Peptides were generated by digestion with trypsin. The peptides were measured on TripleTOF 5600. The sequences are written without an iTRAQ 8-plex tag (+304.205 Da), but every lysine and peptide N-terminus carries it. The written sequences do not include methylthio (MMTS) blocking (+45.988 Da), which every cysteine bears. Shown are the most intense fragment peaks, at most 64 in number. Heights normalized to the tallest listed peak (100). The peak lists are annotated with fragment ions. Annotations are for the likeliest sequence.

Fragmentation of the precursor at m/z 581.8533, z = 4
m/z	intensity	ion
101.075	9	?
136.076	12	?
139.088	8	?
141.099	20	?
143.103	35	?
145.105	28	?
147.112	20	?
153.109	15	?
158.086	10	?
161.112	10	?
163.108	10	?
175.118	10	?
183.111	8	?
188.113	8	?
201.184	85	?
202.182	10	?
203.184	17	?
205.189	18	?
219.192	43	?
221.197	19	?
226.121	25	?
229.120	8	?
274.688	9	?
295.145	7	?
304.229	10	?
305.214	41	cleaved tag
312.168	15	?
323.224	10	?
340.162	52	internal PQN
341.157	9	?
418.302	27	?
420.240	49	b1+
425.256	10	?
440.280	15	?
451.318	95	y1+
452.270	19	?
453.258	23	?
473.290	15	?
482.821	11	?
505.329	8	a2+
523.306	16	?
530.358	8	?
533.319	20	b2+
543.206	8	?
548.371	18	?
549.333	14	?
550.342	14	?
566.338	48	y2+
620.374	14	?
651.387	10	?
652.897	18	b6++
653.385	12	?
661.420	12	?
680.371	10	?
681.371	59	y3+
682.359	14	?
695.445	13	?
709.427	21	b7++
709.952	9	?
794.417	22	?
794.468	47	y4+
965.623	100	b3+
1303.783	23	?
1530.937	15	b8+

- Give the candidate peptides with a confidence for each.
  1) DLKPQNLLIDDK (99%)

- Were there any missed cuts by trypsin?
  No missed cleavages.